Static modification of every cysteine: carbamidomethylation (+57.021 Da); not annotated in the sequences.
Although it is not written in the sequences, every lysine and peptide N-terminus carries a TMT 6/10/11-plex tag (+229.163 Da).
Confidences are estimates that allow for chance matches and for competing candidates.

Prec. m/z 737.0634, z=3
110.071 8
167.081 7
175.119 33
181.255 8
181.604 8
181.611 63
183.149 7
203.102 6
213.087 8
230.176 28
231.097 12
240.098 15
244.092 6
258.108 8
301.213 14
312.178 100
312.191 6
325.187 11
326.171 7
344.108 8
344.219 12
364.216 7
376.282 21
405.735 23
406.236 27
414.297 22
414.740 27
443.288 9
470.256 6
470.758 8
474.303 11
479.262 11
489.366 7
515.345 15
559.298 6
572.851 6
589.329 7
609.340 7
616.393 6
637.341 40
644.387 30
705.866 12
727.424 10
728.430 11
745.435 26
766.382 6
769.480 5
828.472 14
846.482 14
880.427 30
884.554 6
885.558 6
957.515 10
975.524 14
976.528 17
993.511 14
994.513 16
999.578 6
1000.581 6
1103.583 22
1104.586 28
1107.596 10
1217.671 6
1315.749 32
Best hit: AITETTEQLINEPLDHR, 0.99
Monoisotopic mass: 2208.1589 Da | Bond coverage: 13 of 16 | Organism: Escherichia coli | Observed mass: 2208.168 Da | Order not shown by the fragments: A1-I2, P13-D15
Ion assignments: 110.071 is imm H, 175.119 is y1, 203.102 is internal-TT, 213.087 is internal-TE-H2O, 231.097 is internal-TE, 240.098 is internal-EQ-H2O, 244.092 is internal-NE, 258.108 is internal-EQ, 312.178 is y2, 326.171 is internal-PLD, 414.297 is b2, 515.345 is b3, 616.393 is a4, 637.341 is y5, 644.387 is b4, 727.424 is b5-H2O, 745.435 is b5, 766.382 is y6, 828.472 is b6-H2O, 846.482 is b6, 880.427 is y7, 957.515 is b7-H2O, 975.524 is b7, 976.528 is b7+i, 993.511 is y8, 994.513 is y8+i, 1103.583 is b8, 1104.586 is b8+i

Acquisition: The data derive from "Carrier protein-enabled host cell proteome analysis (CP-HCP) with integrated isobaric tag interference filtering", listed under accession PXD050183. In terms of species, the sample is from Escherichia coli. Recorded for this sample: strain: DH5-alpha; material: cell lysate digest; medium: LB broth. Proteins were cut into peptides with trypsin. The spectra come from Orbitrap Fusion, and fragmentation was by HCD.